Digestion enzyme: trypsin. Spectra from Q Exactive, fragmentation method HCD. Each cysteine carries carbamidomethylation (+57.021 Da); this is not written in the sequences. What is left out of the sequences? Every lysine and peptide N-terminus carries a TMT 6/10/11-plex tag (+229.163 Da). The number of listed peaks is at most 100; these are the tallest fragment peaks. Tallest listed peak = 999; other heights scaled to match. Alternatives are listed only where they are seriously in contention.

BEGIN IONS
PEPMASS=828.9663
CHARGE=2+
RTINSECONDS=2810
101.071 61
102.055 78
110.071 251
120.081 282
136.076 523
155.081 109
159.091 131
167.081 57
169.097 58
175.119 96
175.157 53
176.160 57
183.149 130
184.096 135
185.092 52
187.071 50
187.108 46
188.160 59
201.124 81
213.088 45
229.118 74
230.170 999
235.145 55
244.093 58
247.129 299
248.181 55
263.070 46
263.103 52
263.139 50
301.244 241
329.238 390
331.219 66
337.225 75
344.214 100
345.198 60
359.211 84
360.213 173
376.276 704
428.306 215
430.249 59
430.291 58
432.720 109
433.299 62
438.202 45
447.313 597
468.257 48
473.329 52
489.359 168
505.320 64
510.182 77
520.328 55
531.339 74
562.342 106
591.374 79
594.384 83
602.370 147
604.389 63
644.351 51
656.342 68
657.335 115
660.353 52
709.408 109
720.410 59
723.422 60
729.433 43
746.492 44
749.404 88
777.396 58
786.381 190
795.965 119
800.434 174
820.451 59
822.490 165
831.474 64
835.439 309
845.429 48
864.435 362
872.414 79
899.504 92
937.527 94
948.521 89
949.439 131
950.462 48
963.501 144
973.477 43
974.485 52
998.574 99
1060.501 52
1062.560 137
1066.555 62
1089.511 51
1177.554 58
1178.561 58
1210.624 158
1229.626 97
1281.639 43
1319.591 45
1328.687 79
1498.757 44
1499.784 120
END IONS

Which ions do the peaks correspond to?
376.28 y1; 447.31 y2; 562.34 y3; 709.41 y4; 822.49 y5; 937.53 y6; 1066.56 y7; 1229.63 y8; 1328.69 y9; 329.24 b1; 428.31 b2; 591.37 b3; 720.41 b4; 835.44 b5; 948.52 b6; 1210.62 b8; 1281.64 b9; 430.29 y2-17; 656.34 y9-17(2+); 301.24 a1; 820.45 p-17(2+); 102.06 E immonium; 120.08 F immonium; 136.08 Y immonium; 230.17 intact tag

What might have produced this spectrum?
VVYEDIFDAK
Est. probability: 99%

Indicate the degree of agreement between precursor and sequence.
The error is +0.3 ppm relative to the theoretical m/z of 828.9661.

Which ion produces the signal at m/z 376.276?
m/z 376.276 is due to y1, that is, the last residue (K), charge 1+.

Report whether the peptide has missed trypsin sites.
No.

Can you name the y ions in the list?
y1, y2, y3, y4, y5, y6, y7, y8 and y9.